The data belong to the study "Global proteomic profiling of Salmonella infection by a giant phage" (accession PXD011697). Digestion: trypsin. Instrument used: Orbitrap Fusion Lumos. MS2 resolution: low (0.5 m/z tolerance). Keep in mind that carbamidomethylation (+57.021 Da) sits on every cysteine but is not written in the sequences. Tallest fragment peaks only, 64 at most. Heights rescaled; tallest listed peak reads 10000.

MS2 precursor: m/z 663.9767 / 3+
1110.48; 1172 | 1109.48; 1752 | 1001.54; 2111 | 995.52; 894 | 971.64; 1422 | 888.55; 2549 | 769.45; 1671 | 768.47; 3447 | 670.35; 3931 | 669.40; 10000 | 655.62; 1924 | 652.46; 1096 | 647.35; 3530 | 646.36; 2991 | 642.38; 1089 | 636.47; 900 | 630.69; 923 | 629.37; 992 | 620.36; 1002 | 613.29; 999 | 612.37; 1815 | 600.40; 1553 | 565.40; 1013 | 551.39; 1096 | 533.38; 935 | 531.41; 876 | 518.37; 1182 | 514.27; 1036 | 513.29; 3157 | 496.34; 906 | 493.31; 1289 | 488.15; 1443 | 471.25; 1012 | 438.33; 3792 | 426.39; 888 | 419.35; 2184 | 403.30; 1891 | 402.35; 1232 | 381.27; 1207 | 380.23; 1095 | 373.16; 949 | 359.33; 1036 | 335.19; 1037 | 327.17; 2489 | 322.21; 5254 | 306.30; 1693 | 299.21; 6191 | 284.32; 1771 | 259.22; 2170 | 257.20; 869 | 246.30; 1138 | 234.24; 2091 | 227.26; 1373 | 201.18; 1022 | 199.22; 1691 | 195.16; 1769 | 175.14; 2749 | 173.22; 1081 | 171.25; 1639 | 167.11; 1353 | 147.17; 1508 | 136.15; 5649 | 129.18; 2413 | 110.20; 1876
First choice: [Gln->pyro-Glu]-QM[Oxidation]NDEIHQNLVGVSNHR, 99%
PTMs: cyclisation to pyroglutamate on the N-terminus and oxidation on M2
Theoretical neutral mass: 1988.9123 Da
Precursor error: -2.0 ppm
Backbone bonds with an ion: 10 of 16
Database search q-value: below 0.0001
Measured neutral mass: 1988.908 Da
Order not shown by the fragments: Q1-M2, E5-N9, N15-H16
Matched peaks:
y1	175.14
y3	426.39
y4	513.29
y4 2+	257.20
y5	612.37
y6	669.40
y6 2+	335.19
y7	768.47
b2	259.22
b3	373.16
b4	488.15
b9	1109.48
b11-H2O 2+ or y6-NH3	652.46
y9 or b8	995.52
immonium H	110.20
y4 M+1	514.27
y6 M+1	670.35
y7 M+1	769.45
b9 M+1	1110.48